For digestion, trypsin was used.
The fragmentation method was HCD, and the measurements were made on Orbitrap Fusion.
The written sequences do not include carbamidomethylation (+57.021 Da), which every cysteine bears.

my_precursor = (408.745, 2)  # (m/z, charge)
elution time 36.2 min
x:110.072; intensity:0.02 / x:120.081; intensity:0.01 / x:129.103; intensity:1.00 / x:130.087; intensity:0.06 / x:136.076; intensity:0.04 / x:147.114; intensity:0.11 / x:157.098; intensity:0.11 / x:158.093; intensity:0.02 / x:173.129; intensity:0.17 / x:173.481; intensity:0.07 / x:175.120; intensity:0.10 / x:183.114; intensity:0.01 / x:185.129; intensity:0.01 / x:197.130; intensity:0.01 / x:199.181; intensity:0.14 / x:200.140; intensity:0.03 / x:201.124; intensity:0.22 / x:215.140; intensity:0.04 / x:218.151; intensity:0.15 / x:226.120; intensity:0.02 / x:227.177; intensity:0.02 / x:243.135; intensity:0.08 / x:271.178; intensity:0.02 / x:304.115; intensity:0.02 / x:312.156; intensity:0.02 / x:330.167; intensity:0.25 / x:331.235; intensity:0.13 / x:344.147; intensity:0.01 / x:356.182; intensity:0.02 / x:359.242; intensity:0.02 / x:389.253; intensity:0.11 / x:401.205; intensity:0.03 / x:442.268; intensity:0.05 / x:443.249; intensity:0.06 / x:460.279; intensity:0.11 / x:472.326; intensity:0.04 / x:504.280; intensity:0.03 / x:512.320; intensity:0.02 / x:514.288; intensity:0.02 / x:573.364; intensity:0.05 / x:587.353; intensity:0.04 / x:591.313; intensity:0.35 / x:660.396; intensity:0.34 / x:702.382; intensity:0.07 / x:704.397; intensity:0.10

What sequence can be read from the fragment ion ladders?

Neutral precursor mass: 815.475 Da, from m/z 408.745 at charge 2+.

The y series is read from the C-terminus and starts from water plus a proton (19.018):
y1 147.114: +128.096 = K
y2 218.151: +71.037 = A
y3 331.235: +113.084 = L/I
y4 460.279: +129.044 = E
y5 573.364: +113.085 = L/I
y6 660.396: +87.032 = S
Intact peptide (MH+) less the final y ion: 156.09 = a mass that would fit R, or G + V

Partial sequence: <156.09>SLELAK. I and L are not distinguished.

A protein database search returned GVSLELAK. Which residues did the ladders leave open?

Gap 156.09 -> GV (156.090)
Its calculated mass is 815.475 Da, and the precursor gives 815.475.

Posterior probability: 99%
Peak assignments:
a2+: 129.103
y6+: 660.396
internal SLE: 330.167
y2-NH3+: 201.124
y2+: 218.151
y3+: 331.235
y1+: 147.114
y4+: 460.279
b2+: 157.098
internal LE: 243.135
y1-NH3+: 130.087
y4-NH3+: 443.249
y4-H2O+: 442.268
y5+: 573.364
internal LE-CO: 215.140
y2-H2O+: 200.140
b3-H2O+: 226.120
internal SLE-H2O: 312.156
internal LA: 185.129